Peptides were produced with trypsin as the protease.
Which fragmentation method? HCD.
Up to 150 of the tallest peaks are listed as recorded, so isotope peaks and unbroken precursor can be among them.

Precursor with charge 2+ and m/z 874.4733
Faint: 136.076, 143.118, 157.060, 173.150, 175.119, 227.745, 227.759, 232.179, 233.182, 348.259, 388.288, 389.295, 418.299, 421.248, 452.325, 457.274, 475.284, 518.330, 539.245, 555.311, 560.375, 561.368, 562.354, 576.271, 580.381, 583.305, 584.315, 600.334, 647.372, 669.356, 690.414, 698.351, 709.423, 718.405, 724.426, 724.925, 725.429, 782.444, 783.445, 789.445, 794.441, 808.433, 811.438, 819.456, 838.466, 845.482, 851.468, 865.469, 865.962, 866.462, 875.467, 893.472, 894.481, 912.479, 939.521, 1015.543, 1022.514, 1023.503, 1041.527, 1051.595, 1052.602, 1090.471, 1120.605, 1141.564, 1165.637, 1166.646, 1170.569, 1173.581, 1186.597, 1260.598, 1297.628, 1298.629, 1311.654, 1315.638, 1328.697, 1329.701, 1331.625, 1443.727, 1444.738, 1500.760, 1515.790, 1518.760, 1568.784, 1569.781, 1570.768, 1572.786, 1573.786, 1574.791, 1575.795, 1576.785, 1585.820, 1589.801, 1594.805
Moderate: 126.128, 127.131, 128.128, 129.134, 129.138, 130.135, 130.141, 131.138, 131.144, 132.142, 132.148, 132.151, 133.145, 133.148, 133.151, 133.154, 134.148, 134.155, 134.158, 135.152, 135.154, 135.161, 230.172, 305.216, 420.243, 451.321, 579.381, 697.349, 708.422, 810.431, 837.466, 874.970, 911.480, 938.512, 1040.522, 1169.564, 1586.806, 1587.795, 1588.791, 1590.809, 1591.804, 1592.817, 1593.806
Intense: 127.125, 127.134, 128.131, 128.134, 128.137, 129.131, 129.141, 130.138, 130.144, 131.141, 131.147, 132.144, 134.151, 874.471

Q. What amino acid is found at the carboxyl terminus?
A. It is lysine (K).

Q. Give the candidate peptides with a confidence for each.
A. [TMTpro]-DYNLTEEQK[TMTpro] (99%)

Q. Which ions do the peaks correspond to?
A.
129.141,reporter
130.138,reporter
128.134,reporter
128.131,reporter
130.144,reporter
129.131,reporter
132.144,reporter
131.147,reporter
127.134,reporter
127.125,reporter
128.137,reporter
874.471,precursor²⁺
131.141,reporter
134.151,reporter
130.135,reporter
126.128,reporter
133.154,reporter
129.138,reporter
135.161,reporter
133.148,reporter
134.148,reporter
127.131,reporter
132.148,reporter
130.141,reporter
133.145,reporter
132.151,reporter
135.154,reporter
420.243,b1
131.138,reporter
874.970,precursor²⁺ isotope
129.134,reporter
132.142,reporter
135.152,reporter
697.349,b3
451.321,y1
134.155,reporter
810.431,b4
128.128,reporter
305.216,intact tag
134.158,reporter
131.144,reporter
938.512,y5
1169.564,b7
579.381,y2
133.151,reporter
708.422,y3
837.466,y4
1040.522,b6
911.480,b5
1328.697,y8
583.305,b2
865.962,precursor-NH3²⁺
1297.628,b8
698.351,b3 isotope
1051.595,y6
1170.569,b7 isotope
893.472,b5-H2O
1022.514,b6-H2O
669.356,a3
894.481,b5-H2O isotope
555.311,a2
912.479,b5 isotope
1165.637,y7
562.354,y2-NH3
866.462,precursor-NH3²⁺ isotope
1041.527,b6 isotope
1298.629,b8 isotope
709.423,y3 isotope
811.438,b4 isotope
939.521,y5 isotope
452.325,y1 isotope
1329.701,y8 isotope
421.248,b1 isotope
875.467,precursor²⁺ 2nd isotope
819.456,y4-H2O
1052.602,y6 isotope
136.076,Y immonium
865.469,precursor-H2O²⁺
1023.503,b6-NH3
1166.646,y7 isotope
690.414,y3-H2O
561.368,y2-H2O
838.466,y4 isotope
1141.564,a7
580.381,y2 isotope